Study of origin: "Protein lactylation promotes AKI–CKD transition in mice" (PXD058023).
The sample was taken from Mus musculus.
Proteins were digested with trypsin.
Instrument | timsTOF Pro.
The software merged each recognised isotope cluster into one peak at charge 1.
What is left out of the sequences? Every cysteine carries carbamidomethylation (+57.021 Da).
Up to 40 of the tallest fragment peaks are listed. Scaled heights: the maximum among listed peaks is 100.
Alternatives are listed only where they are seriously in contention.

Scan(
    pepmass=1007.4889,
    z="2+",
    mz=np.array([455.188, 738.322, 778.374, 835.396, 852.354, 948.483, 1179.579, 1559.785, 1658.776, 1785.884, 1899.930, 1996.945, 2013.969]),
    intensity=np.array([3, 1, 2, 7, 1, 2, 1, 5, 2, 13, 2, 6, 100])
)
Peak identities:
778.374 y6
835.396 y7 +G
948.483 y8 +L
1559.785 y12
1785.884 y14 +PE
1899.930 y15 +N
455.188 b4
738.322 b6 +PW
1179.579 b9 +NK[hydroxyisobutyryl]L
2013.969 p
Call: NNPEPWNK[hydroxyisobutyryl]LGPNEQYK (prob. 90%)
Precursor mass error: +2.0 ppm
Share of listed intensity explained: 94%
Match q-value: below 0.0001
Protein: Cytochrome c oxidase subunit NDUFA4 (Ndufa4, Q62425)
Taxon: Mus musculus
Measured neutral mass: 2012.963 Da